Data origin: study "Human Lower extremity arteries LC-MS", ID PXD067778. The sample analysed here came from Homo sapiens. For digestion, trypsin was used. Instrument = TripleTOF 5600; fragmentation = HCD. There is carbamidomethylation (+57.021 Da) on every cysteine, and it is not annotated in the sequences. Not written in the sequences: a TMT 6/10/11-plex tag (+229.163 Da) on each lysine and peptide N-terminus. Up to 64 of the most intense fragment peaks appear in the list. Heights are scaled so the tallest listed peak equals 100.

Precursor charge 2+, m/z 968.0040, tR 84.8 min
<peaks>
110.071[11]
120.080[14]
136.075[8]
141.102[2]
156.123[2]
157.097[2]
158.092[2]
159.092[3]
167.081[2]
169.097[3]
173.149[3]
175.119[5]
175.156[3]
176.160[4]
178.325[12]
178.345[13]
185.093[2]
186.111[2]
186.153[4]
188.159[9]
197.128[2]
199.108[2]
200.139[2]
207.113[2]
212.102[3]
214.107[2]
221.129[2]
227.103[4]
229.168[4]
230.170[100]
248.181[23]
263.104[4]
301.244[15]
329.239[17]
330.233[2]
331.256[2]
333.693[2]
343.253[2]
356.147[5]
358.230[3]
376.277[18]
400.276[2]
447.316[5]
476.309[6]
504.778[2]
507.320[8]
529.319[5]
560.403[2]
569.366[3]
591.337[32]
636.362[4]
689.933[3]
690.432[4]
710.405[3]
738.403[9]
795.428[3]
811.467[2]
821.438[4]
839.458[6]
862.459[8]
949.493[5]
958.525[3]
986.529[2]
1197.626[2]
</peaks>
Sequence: VFDFTFSPEEMK
Confidence in the match: confident
Formula: C85[13C]8H137N15[15N]2O25S
Theoretical neutral mass: 1933.9901 Da
Share of listed intensity explained: 57%
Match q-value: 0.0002
Protein: Aldo-keto reductase family 1 member A1 (AKR1A1, P14550)
Location: 276-287
Taxon: Homo sapiens
Order not shown by the fragments: P8-E9
Assigned peaks: 120.080 (F immonium), 230.170 (whole tag), 301.244 (a1), 329.239 (b1), 356.147 (int(PEE)), 376.277 (y1), 476.309 (b2), 507.320 (y2), 591.337 (b3), 636.362 (y3), 738.403 (b4), 821.438 (b5-H2O), 839.458 (b5), 862.459 (y5), 949.493 (y6), 958.525 (a6), 986.529 (b6), 1197.626 (y8)